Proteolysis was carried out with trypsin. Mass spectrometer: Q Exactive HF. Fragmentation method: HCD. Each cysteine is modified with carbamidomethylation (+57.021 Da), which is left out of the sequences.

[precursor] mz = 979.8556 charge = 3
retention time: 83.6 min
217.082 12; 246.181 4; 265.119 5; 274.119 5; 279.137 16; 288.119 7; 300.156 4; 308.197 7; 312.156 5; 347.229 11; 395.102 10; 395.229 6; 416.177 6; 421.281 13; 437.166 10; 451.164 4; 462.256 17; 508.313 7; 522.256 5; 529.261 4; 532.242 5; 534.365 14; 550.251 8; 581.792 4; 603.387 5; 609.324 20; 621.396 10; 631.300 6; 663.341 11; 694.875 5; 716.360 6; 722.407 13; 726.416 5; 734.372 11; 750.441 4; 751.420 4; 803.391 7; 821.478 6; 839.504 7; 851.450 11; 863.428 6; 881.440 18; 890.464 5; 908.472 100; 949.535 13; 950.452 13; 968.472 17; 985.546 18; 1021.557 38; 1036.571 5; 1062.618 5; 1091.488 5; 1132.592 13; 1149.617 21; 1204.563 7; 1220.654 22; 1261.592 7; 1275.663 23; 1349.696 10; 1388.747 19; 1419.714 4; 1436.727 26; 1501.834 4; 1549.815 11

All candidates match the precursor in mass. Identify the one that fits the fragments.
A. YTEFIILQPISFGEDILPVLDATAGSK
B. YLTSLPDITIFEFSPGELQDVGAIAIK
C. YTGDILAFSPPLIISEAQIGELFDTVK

Candidate C. In terms of matched b and y ions, the counts are 1 for A, 0 for B and 24 for C.

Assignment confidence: 99%
Explained peaks: internal SE 217.082; y2 246.181; b2 265.119; internal SEA 288.119; internal IGE 300.156; internal PPL 308.197; y3 347.229; internal SPPL 395.229; internal SEAQ 416.177; internal PPLI 421.281; b4 437.166; y4 462.256; a5 522.256; b5-H2O 532.242; internal PPLII 534.365; b5 550.251; y5 609.324; internal PPLIIS 621.396; b6 663.341; b7-H2O 716.360; y6 722.407; b7 734.372; y7 851.450; b8-H2O 863.428; b8 881.440; y8-H2O 890.464; y8 908.472; b9 968.472; y18 2+ 985.546; y9 1021.557; y10-NH3 1132.592; y10 1149.617; y11 1220.654; b12 1275.663; y12 1349.696; b13 1388.747; y13 1436.727; b14 1501.834; y14 1549.815